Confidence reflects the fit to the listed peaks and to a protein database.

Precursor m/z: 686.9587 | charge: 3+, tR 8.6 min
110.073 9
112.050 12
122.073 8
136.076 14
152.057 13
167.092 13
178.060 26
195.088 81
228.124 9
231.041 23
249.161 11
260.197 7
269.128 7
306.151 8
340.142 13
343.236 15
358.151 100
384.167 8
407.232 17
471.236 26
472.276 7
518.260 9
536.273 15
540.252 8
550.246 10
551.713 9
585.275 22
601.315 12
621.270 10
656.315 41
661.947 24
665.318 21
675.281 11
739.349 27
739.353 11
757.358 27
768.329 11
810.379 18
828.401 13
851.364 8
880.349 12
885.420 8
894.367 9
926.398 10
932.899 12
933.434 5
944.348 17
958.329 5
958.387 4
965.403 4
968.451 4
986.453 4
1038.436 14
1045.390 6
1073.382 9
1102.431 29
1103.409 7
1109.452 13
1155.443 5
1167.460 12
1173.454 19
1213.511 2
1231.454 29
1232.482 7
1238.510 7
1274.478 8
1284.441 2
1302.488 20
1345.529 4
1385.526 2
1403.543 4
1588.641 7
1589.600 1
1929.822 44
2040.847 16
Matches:
#1 GHYLNATAGTC[Glutathione]EEM[Oxidation]IK - toss-up
#2 GHYLNATAGTC[Glutathione]EEM[Oxidation]LK - toss-up
Precursor neutral mass: 2057.854 Da
Fragment ions for the first candidate: 358.151 [b3], 195.088 [b2], 656.315 [b6], 1231.454 [y8], 757.358 [b7], 471.236 [b4], 585.275 [b5], 665.318 [y5], 1302.488 [y9], 810.379 [b8-H2O], 407.232 [y3], 343.236 [y3-CH4SO], 536.273 [y4], 136.076 [immonium Y], 167.092 [a2], 340.142 [b3-H2O], 828.401 [b8], 601.315 [y5-CH4SO], 1167.460 [y8-CH4SO], 932.899 [y14(2+)], 739.353 [b7-H2O], 518.260 [y4-H2O], 1073.382 [y6], 110.073 [immonium H], 851.364 [y13(2+)], 885.420 [b9], 472.276 [y4-CH4SO], 260.197 [y2], 1238.510 [y9-CH4SO], 1588.641 [y12], 968.451 [b10-H2O], 986.453 [b10], 1403.543 [y10], 1385.526 [y10-H2O]

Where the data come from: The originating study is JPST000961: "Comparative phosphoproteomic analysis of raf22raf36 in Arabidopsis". Species sampled: Arabidopsis thaliana. The protein sample was treated with trypsin for digestion. Measured on TripleTOF 5600.